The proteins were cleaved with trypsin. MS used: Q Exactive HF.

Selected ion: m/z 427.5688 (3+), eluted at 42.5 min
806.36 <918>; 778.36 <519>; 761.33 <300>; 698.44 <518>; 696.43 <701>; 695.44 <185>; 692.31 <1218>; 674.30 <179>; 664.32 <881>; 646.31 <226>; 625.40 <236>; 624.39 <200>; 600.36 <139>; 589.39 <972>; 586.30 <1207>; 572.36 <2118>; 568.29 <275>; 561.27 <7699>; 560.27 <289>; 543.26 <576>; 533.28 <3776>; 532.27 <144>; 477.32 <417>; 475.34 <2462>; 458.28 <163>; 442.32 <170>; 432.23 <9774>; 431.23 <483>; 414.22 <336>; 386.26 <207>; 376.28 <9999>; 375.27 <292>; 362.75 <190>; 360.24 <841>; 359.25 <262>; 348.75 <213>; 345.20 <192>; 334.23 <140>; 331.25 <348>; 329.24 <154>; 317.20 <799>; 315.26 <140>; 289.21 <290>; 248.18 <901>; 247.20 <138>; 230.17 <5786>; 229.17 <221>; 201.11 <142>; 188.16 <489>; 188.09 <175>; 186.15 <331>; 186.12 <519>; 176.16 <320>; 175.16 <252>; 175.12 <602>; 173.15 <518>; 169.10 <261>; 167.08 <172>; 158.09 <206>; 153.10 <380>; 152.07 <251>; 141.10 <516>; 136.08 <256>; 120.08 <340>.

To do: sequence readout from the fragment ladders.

The neutral mass calculated from the precursor m/z 427.5688 and charge 3+ is 1279.685 Da.

y ladder, read from the C-terminal end, beginning with water plus a proton (19.018):
y1 376.28: +357.26 = K(+229.16)
y2 475.34: +99.06 = V
y3 589.39: +114.05 = N
Final y -> MH+: 691.30 = a gap of unknown composition

Here is the b series, read from the N-terminus and starting from a proton (1.007):
b1 317.20: +316.19 = S with the terminal +229.16
b2 432.23: +115.03 = D
b3 561.27: +129.04 = E
b4 692.31: +131.04 = M
b5 806.36: +114.05 = N
From: last b ion; to: whole peptide (MH+ - H2O); difference: 456.32 = possibly K(+229.16) + V (order not shown)

Sequence matched: [+229.1629]-SDEMNVK[+229.1629] (theoretical mass 1279.685 Da).

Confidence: 0.99
Peak assignments: cleaved tag 230.17 | a1 289.21 | b1 317.20 | y1-17 359.25 | y1 376.28 | b2-18 414.22 | b2 432.23 | y2 475.34 | a3 533.28 | b3-18 543.26 | b3 561.27 | y3-17 572.36 | y3 589.39 | a4 664.32 | b4-18 674.30 | b4 692.31 | a5 778.36 | b5 806.36